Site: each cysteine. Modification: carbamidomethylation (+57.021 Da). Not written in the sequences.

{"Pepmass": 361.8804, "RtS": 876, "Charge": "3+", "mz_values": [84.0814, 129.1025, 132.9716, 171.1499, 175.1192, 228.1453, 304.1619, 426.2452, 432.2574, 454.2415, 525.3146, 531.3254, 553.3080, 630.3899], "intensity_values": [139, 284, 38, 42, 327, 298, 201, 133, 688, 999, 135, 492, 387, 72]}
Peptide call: RAPEVVKER
Match probability: 0.99
Other contenders: none found
PTMs: none | Formula: C46H82N16O14 | Error: -0.2 ppm | Bond coverage: 6 of 8 | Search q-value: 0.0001 | Source protein: SPOR domain-containing protein (NMQ05_08305, A0ACD4BAZ1) | Neutral mass: 1082.619 Da | Order not shown by the fragments: R1-A2, P3-E4
Peak identities:
454.24 b4
432.26 y3
531.33 y4
553.31 b5
175.12 y1
228.15 b2
304.16 y2
84.08 imm(K-NH3)
525.31 a5
426.25 a4
630.39 y5

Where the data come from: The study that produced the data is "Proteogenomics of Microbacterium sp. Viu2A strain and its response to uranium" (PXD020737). The sample derives from Microbacterium sp. Proteins separated briefly by SDS-PAGE, excised as polyacrylamide bands, trypsin-digested; peptides analysed by nanoLC-MS/MS on a Q Exactive HF with a 180-min gradient. Sample conditions: strain: Viu2A. Digestion protease: trypsin. Instrument | Q Exactive HF.